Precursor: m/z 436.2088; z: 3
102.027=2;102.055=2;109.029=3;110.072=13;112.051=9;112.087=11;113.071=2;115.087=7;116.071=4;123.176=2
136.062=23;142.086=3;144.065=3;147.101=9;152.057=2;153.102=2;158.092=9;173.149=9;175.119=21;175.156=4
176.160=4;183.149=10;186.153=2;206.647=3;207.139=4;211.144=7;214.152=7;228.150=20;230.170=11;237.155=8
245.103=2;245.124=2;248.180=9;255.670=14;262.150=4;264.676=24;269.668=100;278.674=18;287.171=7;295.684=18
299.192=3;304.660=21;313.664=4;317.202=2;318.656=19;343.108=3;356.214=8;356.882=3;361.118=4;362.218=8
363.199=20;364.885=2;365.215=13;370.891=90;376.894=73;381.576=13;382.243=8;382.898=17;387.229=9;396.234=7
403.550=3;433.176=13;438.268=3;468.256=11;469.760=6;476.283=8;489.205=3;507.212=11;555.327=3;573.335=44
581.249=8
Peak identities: y(1) +R 175.119 | y(2) +S 262.150 | y(3) +T 363.199 | y(4) +L 476.283 | y(5) +P 573.335 | y(5)(2+) 287.171 | y(1)-NH3 158.092 | y(2)-NH3 245.124 | y(5)-H2O 555.327 | b(2)-H3PO4(2+) 228.150 | b(3)-H3PO4(2+) 318.656 | prec-H3PO4(3+) 403.550 | immonium R-NH3 112.087 | cleaved tag 230.170
Shortlist:
1) (tmt)-S(ph)RT(ph)PLTSR (secure)
Calculated mass: 1305.6046 Da
Precursor error: -0.0 ppm
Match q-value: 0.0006
Protein: Serine/arginine repetitive matrix protein 2 (Srrm2, Q8BTI8)
Protein positions: 1798-1805
Species: Mus musculus

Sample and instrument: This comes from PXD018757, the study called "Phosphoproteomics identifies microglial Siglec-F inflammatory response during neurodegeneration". Taxonomy: Mus musculus. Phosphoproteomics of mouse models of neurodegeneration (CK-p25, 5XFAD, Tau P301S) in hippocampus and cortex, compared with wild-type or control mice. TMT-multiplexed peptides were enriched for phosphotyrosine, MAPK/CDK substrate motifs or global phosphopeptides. Urea lysis, trypsin digestion, TMT 6/10-plex labelling, pTyr IP plus IMAC, pSer/pThr motif IP, high-pH fractionation, Fe-NTA; nanoLC-MS/MS on Q Exactive Plus/HF-X Orbitrap, HCD. The sample: method: TMT labelled, phosphopeptide enrichment, LC-MS/MS. The proteins were cleaved with trypsin. Acquired with HCD fragmentation.